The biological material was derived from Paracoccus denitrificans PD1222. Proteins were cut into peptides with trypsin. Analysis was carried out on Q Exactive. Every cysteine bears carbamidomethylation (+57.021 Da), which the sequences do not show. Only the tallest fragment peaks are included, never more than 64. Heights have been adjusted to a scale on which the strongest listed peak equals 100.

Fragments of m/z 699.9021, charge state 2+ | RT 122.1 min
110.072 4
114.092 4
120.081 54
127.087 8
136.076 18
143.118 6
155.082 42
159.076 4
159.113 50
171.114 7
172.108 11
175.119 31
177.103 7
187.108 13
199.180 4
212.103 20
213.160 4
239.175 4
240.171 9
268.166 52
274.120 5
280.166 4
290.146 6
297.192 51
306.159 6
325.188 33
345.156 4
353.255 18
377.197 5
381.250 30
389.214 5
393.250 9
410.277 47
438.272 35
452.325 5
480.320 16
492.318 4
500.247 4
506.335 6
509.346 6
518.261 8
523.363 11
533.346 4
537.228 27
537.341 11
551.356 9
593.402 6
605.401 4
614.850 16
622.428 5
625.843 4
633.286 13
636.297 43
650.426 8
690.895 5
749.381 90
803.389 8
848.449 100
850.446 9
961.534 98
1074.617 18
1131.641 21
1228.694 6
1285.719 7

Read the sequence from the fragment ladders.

The precursor sits at m/z 699.9021 with charge 2+, so the neutral mass is 1397.790 Da.

y ladder, starting at 19.018 for water plus a proton, read from the C-terminus:
y1 175.119: +156.101 = R
y2 306.159: +131.040 = M
y3 377.197: +71.038 = A
y4 537.228: +160.031 = C(+57.02)
y5 636.297: +99.069 = V
y6 749.381: +113.084 = L/I
y7 848.449: +99.068 = V
y8 961.534: +113.085 = L/I
y9 1074.617: +113.083 = L/I
y10 1131.641: +57.024 = G
y11 1228.694: +97.053 = P
y12 1285.719: +57.025 = G
Difference between MH+ and the last y ion: 113.08 = L/I

b ladder as read from the N-terminus, with a proton (1.007) as the base:
b2 171.114: +170.107 = possibly A + V, or G + L/I (order not shown)
b3 268.166: +97.052 = P
b4 325.188: +57.022 = G
b5 438.272: +113.084 = L/I
b6 551.356: +113.084 = L/I
b7 650.426: +99.070 = V

The match is IGPGLLVLVCAMR (calculated mass 1397.789 Da). The steps do not tell L from I, so the letters chosen there are not shown by the ladders.

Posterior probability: 99%
Peak assignments: [(127.087, "internal GP-CO"), (143.118, "a2"), (155.082, "internal GP"), (171.114, "b2"), (175.119, "y1"), (212.103, "internal GPG"), (213.160, "internal LV"), (240.171, "a3"), (268.166, "b3"), (297.192, "a4"), (306.159, "y2"), (325.188, "b4"), (377.197, "y3"), (381.250, "internal PGLL"), (410.277, "a5"), (438.272, "b5"), (480.320, "internal PGLLV"), (523.363, "a6"), (533.346, "b6-H2O"), (537.228, "y4"), (551.356, "b6"), (593.402, "internal PGLLVL"), (614.850, "y11++"), (622.428, "a7"), (636.297, "y5"), (650.426, "b7"), (690.895, "precursor-H2O++"), (749.381, "y6"), (848.449, "y7"), (961.534, "y8"), (1074.617, "y9"), (1131.641, "y10"), (1228.694, "y11"), (1285.719, "y12")]